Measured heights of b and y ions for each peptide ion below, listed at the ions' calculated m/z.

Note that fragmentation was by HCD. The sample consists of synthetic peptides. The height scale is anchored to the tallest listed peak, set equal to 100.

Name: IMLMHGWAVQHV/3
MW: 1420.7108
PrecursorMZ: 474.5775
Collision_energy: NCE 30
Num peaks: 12
118.086 39 y1
245.132 56 b2
255.145 80 y2
358.216 11 b3
467.238 100 y8^2
532.758 25 y9^2
553.309 11 y5
589.300 54 y10^2
654.821 48 y11^2
739.389 13 y6
796.410 53 y7
933.469 16 y8

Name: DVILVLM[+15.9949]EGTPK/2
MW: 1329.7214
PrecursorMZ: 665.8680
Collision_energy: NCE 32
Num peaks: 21
147.113 8 y1
215.103 89 b2
244.166 48 y2
328.187 100 b3
345.213 19 y3
396.202 3 y7^2
402.235 9 y4
441.271 39 b4
445.736 3 y8^2
502.278 2 y9^2
531.277 14 y5
540.339 14 b5
558.820 1 y10^2
653.423 3 b6
678.313 25 y6
791.397 66 y7
800.459 1 b7
890.465 72 y8
986.523 1 b9
1003.549 54 y9
1116.633 11 y10

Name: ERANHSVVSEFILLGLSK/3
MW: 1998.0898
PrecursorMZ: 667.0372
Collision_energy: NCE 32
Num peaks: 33
147.113 13 y1
234.145 19 y2
286.151 2 b2
304.649 40 b5^2
347.229 7 y3
348.165 100 b6^2
397.699 50 b7^2
404.250 30 y4
447.233 26 b8^2
471.231 9 b4
490.749 13 b9^2
517.334 22 y5
555.270 26 b10^2
608.290 16 b5
628.805 28 b11^2
630.419 29 y6
685.347 11 b12^2
695.322 10 b6
741.889 5 b13^2
743.503 18 y7
794.390 13 b7
798.431 2 b14^2
826.941 3 b15^2
857.480 1 y16^2
890.571 18 y8
893.459 8 b8
980.491 1 b9
1019.614 9 y9
1106.646 30 y10
1109.533 4 b10
1205.714 16 y11
1304.782 2 y12
1369.686 1 b12

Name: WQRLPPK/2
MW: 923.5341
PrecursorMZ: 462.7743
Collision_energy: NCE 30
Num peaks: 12
147.113 29 y1
244.166 58 y2
292.669 41 b4^2
315.145 5 b2
341.195 76 b5^2
369.735 4 y6^2
389.722 23 b6^2
471.246 61 b3
584.330 100 b4
610.404 41 y5
681.383 22 b5
738.462 52 y6

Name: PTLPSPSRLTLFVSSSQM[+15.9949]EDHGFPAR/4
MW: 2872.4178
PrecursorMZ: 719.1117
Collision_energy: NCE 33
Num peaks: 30
172.108 4 y3^2
175.119 65 y1
199.108 78 b2
246.156 3 y2
312.192 17 b3
342.682 15 y6^2
343.209 45 y3
475.277 19 b9^2
490.277 10 y4
538.235 4 y9^2
547.299 31 y5
582.343 4 b11^2
593.329 5 b6
645.780 11 y11^2
684.358 27 y6
689.296 10 y12^2
732.812 21 y13^2
776.383 26 b21^3
793.390 18 y21^3
799.385 13 y7
822.401 17 y22^3
844.413 5 b23^3
854.752 100 y23^3
892.446 18 y24^3
926.129 7 y25^3
928.427 14 y8
973.506 10 b18^2
1075.463 6 y9
1164.070 10 b21^2
1464.617 4 y13

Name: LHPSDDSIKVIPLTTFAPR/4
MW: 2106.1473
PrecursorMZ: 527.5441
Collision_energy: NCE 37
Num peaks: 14
175.119 20 y1
245.642 4 y4^2
251.150 100 b2
272.172 20 y2
343.209 34 y3
490.277 55 y4
546.788 15 b10^2
591.325 47 y5
603.330 18 b11^2
692.373 22 y6
752.321 3 b7
865.405 11 b8
993.500 4 b9
1205.652 4 b11

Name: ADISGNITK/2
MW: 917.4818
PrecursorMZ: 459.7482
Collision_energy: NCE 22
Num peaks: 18
147.113 3 y1
187.071 27 b2
248.160 6 y2
300.155 13 b3
310.174 1 y6^2
361.245 1 y3
366.716 40 y7^2
387.187 7 b4
424.230 2 y8^2
444.209 1 b5
475.287 2 y4
532.309 32 y5
558.252 1 b6
619.341 100 y6
671.336 1 b7
732.425 39 y7
772.384 1 b8
847.452 7 y8

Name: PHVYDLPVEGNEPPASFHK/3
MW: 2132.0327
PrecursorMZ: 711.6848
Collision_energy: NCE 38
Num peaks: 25
147.113 18 y1
235.119 90 b2
249.129 1 b4^2
284.172 29 y2
306.642 3 b5^2
334.187 20 b3
343.685 9 y6^2
392.211 22 y7^2
411.711 15 b7^2
431.240 12 y3
497.251 11 b4
518.272 18 y4
589.309 11 y5
612.278 51 b5
656.320 7 y12^2
686.362 47 y6
725.362 99 b6
783.415 100 y7
822.414 8 b7
912.457 2 y8
921.483 15 b8
1026.500 3 y9
1083.522 9 y10
1107.547 6 b10
1212.564 2 y11

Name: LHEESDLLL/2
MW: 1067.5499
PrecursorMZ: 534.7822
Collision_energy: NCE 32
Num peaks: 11
132.102 37 y1
245.186 23 y2
251.150 28 b2
356.151 2 b6^2
380.193 10 b3
412.693 1 b7^2
509.235 8 b4
596.267 4 b5
711.294 96 b6
824.378 100 b7
937.463 16 b8

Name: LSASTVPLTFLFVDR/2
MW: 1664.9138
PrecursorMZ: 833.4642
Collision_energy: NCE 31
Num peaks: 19
175.119 12 y1
201.123 5 b2
272.160 2 b3
290.146 1 y2
359.193 2 b4
389.214 1 y3
460.240 2 b5
536.283 3 y4
554.313 3 y9^2
559.309 1 b6
649.367 2 y5
796.435 3 y6
897.483 6 y7
1010.567 3 y8
1107.620 100 y9
1206.688 14 y10
1307.736 8 y11
1394.768 4 y12
1465.805 2 y13

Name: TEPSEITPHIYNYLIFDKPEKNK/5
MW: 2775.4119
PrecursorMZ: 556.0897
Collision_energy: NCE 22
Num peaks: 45
147.113 1 y1
231.098 28 b2
261.156 1 y2
328.150 1 b3
335.850 2 y8^3
372.224 3 y6^2
373.545 6 y9^3
389.251 1 y3
411.240 2 y10^3
415.182 1 b4
429.738 3 y7^2
465.594 1 y11^3
503.272 39 y8^2
518.293 1 y4
544.225 1 b5
553.280 1 b10^2
559.814 100 y9^2
595.658 1 y14^3
615.346 2 y5
616.356 14 y10^2
634.812 1 b11^2
641.344 1 y15^3
657.309 2 b6
673.695 1 y16^3
691.833 15 b12^2
697.888 1 y11^2
707.377 1 y17^3
743.441 1 y6
745.072 1 y18^3
754.909 1 y12^2
758.357 1 b7
773.365 14 b13^2
788.086 1 y19^3
817.097 1 y20^3
829.907 2 b14^2
836.441 1 y13^2
839.428 1 b21^3
858.468 1 y7
877.443 1 b22^3
892.983 1 y14^2
1005.536 1 y8
1010.039 1 y16^2
1105.552 1 b10
1268.616 1 b11
1315.661 1 b22^2

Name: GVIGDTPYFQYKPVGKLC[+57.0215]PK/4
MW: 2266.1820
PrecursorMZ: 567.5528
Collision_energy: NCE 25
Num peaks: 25
147.113 2 y1
157.097 23 b2
244.166 3 y2
270.181 15 b3
327.203 4 b4
404.196 2 y3
449.763 12 y8^2
513.810 4 y9^2
543.277 2 b6
575.645 79 y14^3
595.342 10 y10^2
609.327 36 y15^3
647.669 16 y16^3
659.371 8 y11^2
666.677 94 y17^3
702.397 4 y6
704.371 68 y18^3
732.905 13 y12^2
801.465 2 y7
814.437 13 y13^2
862.963 100 y14^2
898.518 12 y8
913.487 10 y15^2
971.001 13 y16^2
999.511 25 y17^2

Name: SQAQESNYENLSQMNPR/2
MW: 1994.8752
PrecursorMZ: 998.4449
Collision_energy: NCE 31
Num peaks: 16
175.119 11 y1
216.098 91 b2
272.172 85 y2
287.135 32 b3
386.215 45 y3
415.194 10 b4
517.255 41 y4
645.314 19 y5
732.346 100 y6
845.430 13 y7
959.473 68 y8
1088.515 77 y9
1251.579 50 y10
1365.622 38 y11
1452.654 82 y12
1581.696 41 y13

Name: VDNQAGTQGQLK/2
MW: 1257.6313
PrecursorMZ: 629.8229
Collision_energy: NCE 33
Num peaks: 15
147.113 24 y1
215.103 21 b2
260.197 12 y2
329.146 12 b3
388.255 4 y3
445.277 24 y4
457.204 10 b4
528.241 9 b5
573.336 11 y5
674.383 11 y6
731.405 100 y7
802.442 72 y8
930.500 11 y9
1044.543 10 y10
1159.570 6 y11